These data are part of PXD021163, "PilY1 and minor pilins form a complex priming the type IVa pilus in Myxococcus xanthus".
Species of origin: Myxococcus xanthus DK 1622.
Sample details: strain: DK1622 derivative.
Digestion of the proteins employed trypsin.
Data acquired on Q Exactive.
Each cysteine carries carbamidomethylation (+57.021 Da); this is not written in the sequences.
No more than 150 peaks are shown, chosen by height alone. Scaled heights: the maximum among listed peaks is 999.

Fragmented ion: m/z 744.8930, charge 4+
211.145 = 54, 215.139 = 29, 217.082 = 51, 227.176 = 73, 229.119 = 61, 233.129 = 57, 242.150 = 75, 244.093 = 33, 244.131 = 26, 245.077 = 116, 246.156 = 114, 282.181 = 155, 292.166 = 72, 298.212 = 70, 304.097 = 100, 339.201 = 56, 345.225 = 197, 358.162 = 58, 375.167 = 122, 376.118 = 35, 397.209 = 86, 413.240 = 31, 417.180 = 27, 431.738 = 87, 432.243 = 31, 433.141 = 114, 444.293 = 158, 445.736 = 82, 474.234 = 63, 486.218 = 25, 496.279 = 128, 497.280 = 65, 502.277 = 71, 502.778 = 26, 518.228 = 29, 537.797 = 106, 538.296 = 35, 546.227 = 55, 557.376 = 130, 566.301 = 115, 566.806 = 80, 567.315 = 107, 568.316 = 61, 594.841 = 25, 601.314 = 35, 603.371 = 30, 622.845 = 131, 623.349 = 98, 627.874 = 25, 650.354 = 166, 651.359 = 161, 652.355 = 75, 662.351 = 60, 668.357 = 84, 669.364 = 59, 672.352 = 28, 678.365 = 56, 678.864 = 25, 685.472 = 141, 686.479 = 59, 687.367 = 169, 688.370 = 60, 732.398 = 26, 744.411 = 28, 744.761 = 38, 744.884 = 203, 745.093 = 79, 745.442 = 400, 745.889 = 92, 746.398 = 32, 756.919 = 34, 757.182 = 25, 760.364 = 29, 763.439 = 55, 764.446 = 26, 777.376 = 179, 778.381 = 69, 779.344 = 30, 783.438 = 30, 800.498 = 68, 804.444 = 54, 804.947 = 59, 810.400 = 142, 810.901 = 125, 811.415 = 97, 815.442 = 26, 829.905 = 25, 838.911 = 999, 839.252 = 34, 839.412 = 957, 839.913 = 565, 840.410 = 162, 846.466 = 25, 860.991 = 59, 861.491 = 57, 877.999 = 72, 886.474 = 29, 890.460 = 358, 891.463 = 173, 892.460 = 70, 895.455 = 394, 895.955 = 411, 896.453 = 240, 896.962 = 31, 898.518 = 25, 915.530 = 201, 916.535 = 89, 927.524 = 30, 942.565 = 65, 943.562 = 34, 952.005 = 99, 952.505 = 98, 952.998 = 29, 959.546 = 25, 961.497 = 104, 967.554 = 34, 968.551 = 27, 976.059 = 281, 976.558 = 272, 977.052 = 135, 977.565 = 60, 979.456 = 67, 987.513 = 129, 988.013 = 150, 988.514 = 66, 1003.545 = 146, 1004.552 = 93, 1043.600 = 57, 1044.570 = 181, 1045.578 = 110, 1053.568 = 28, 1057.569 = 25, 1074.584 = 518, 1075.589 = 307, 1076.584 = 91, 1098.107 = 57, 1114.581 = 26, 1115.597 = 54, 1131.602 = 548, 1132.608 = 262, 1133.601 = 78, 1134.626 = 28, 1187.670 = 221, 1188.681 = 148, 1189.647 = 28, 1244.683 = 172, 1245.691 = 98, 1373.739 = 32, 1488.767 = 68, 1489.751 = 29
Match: YKELQDIIAILGMDELSEDDKLVVAR 99%
Monoisotopic mass: 2975.5525 Da
Mass error: -3.2 ppm
Explained intensity: 70%
From protein: ATP synthase subunit beta (atpD, Q1CX36)
Position in protein: 386-411
Precursor neutral mass: 2975.543 Da
Peak labels: 217.082 -> int. SE | 227.176 -> int. II | 229.119 -> int. DI | 242.150 -> int. LQ | 244.093 -> int. QD | 244.131 -> int. DK | 245.077 -> int. DE | 246.156 -> y2 | 292.166 -> b2 | 298.212 -> int. IIA | 304.097 -> int. GMD | 345.225 -> y3 | 358.162 -> int. DEL | 376.118 -> int. MDE | 413.240 -> int. DIIA | 417.180 -> int. LGMD | 433.141 -> int. GMDE | 444.293 -> y4 | 445.736 -> b7^2+ | 486.218 -> int. ELQD | 502.277 -> b8^2+ | 502.778 -> b8^2+ isotope | 537.797 -> b9^2+ | 538.296 -> b9^2+ isotope | 557.376 -> y5 | 566.301 -> y10^2+ | 566.806 -> y10^2+ isotope | 622.845 -> y11^2+ | 623.349 -> y11^2+ isotope | 662.351 -> b5 | 678.365 -> y12-18^2+ | 678.864 -> y12-18^2+ isotope | 685.472 -> y6 | 686.479 -> y6 isotope | 687.367 -> y12^2+ | 777.376 -> b6 | 778.381 -> b6 isotope | 800.498 -> y7 | 810.400 -> y14^2+ | 810.901 -> y14^2+ isotope | 829.905 -> y15-18^2+ | 838.911 -> y15^2+ | 839.412 -> y15^2+ isotope | 839.913 -> y15^2+ 2nd isotope | 840.410 -> y15^2+ 3rd isotope | 890.460 -> b7 | 891.463 -> b7 isotope | 892.460 -> b7 2nd isotope | 895.455 -> y16^2+ | 895.955 -> y16^2+ isotope | 896.453 -> y16^2+ 2nd isotope | 896.962 -> y16^2+ 3rd isotope | 915.530 -> y8 | 916.535 -> y8 isotope | 952.005 -> y17^2+ | 952.505 -> y17^2+ isotope | 987.513 -> y18^2+ | 988.013 -> y18^2+ isotope | 988.514 -> y18^2+ 2nd isotope | 1003.545 -> b8 | 1004.552 -> b8 isotope | 1044.570 -> y9 | 1045.578 -> y9 isotope | 1074.584 -> b9 | 1075.589 -> b9 isotope | 1076.584 -> b9 2nd isotope | 1114.581 -> y10-17 | 1131.602 -> y10 | 1132.608 -> y10 isotope | 1133.601 -> y10 2nd isotope | 1187.670 -> b10 | 1188.681 -> b10 isotope | 1244.683 -> y11 | 1245.691 -> y11 isotope | 1373.739 -> y12 | 1488.767 -> y13